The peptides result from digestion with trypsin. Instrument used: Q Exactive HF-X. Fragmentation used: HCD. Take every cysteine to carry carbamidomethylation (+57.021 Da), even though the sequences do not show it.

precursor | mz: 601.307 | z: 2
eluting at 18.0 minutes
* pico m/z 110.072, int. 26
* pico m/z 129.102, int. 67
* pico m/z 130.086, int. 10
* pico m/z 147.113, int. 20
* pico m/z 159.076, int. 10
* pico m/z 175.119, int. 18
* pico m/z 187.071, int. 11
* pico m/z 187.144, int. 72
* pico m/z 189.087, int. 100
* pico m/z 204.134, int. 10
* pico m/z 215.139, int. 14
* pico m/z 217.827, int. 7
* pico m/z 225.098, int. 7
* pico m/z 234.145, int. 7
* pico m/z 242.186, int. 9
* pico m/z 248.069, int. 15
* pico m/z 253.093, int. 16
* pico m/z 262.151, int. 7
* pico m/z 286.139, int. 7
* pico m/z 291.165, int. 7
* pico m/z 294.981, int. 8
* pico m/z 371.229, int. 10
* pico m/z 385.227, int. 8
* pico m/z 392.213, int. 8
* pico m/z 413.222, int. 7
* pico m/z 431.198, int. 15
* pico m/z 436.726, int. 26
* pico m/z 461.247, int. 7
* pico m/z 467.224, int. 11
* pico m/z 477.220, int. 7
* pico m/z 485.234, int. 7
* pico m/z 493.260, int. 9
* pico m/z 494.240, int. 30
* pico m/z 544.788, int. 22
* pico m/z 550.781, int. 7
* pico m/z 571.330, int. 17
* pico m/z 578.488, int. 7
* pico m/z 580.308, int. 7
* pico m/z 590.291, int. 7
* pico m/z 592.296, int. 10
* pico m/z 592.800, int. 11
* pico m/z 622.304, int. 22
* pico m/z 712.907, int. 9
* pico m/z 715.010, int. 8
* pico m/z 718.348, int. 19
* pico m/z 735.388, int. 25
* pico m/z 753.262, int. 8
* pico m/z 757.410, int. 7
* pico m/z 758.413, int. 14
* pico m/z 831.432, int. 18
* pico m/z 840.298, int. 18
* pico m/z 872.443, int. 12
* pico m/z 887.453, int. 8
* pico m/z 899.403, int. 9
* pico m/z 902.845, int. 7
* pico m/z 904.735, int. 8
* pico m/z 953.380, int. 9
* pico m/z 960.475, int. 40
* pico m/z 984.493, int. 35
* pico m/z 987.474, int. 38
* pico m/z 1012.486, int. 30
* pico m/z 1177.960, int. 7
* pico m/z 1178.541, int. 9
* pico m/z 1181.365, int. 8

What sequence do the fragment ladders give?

From precursor m/z 601.307 and charge 2+, the neutral mass comes to 1200.599 Da.

y-ion series, C-terminus onward, starting at 19.018 (water plus a proton):
y1 147.113: +128.095 = K
y2 234.145: +87.032 = S
y3 291.165: +57.020 = G
y4 392.213: +101.048 = T
y5 493.260: +101.047 = T
y6 622.304: +129.044 = E
y7 735.388: +113.084 = L/I
y8 872.443: +137.055 = H
y9 987.474: +115.031 = D
From the end of the y ladder to the whole peptide (MH+): 214.13 = possibly L/I + T (order not shown)

b series, read from the N-terminus, starting from a proton (1.007):
b2 215.139: +214.132 = possibly L/I + T (order not shown)
b4 467.224: +252.085 = possibly D + H (order not shown)
b5 580.308: +113.084 = L/I

Reading, N- to C-terminus: <gap 214.132>DHLETTGSK (unresolved stretches are given as masses). L stands for leucine or isoleucine, which have the same mass.

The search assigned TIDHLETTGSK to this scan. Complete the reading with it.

- TI: calculated 214.132, observed 214.132
Peptide mass: 1200.599 Da (calculated).

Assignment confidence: very strong
Ion assignments:
* 147.113 = y1
* 234.145 = y2
* 291.165 = y3
* 392.213 = y4
* 493.260 = y5
* 622.304 = y6
* 735.388 = y7
* 872.443 = y8
* 436.726 = y8²⁺
* 987.474 = y9
* 494.240 = y9²⁺
* 550.781 = y10²⁺
* 215.139 = b2
* 467.224 = b4
* 580.308 = b5
* 129.102 = y1-H2O
* 130.086 = y1-NH3
* 485.234 = y9-H2O²⁺
* 187.144 = a2
* 592.296 = parent-H2O²⁺
* 110.072 = H immonium
* 592.800 = parent-H2O²⁺+i